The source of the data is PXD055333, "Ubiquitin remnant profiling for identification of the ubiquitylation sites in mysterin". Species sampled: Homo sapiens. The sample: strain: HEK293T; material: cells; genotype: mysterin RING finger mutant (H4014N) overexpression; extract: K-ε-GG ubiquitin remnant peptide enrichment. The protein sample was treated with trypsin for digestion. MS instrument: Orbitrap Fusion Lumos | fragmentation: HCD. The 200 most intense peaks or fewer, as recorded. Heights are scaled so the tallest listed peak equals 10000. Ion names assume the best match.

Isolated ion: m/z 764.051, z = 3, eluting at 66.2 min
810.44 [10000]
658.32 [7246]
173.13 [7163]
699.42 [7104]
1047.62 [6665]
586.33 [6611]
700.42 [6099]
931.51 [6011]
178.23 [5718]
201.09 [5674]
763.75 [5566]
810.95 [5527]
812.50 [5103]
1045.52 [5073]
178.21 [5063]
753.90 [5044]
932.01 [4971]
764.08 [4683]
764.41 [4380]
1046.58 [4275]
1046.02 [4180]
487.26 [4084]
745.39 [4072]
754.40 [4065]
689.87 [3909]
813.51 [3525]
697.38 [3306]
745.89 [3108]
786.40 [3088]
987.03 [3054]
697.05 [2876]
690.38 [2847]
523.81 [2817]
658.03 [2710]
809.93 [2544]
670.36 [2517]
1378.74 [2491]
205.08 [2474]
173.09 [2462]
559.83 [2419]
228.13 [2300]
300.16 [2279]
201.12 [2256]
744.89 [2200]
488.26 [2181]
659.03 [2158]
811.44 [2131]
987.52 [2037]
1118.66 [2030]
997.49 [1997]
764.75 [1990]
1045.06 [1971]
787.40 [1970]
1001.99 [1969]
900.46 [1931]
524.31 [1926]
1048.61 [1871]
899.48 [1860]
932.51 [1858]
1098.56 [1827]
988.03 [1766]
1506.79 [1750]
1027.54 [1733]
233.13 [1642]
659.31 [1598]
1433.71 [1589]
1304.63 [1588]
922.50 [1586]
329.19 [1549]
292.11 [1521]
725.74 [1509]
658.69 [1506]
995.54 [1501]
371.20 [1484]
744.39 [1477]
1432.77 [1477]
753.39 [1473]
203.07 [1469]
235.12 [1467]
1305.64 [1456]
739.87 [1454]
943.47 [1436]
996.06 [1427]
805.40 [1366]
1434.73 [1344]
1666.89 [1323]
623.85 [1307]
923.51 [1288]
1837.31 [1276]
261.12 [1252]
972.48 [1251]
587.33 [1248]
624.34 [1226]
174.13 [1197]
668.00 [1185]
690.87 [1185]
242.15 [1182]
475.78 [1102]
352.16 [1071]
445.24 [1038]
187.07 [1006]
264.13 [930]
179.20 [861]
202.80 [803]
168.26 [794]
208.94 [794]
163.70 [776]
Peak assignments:
y2 +DA: 205.08
y3 +S: 292.11
y8: 786.40
y9 +L: 899.48
y10 +Q: 1027.54
y19^2: 1045.52
b2 +SL: 201.12
y2-18: 187.07
a2: 173.13
a2 iso1: 174.13
y8 iso1: 787.40
y19^2 iso1: 1046.02
Suggested sequence: SLPYGTAMEK(gg)AQLKPPATSDA 90%
Mods: a diglycine remnant of ubiquitin on K10
Calculated monoisotopic mass: 2289.1311 Da
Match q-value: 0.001
Protein: Integrin alpha-5 (ITGA5, P08648)
Precursor neutral mass: 2289.131 Da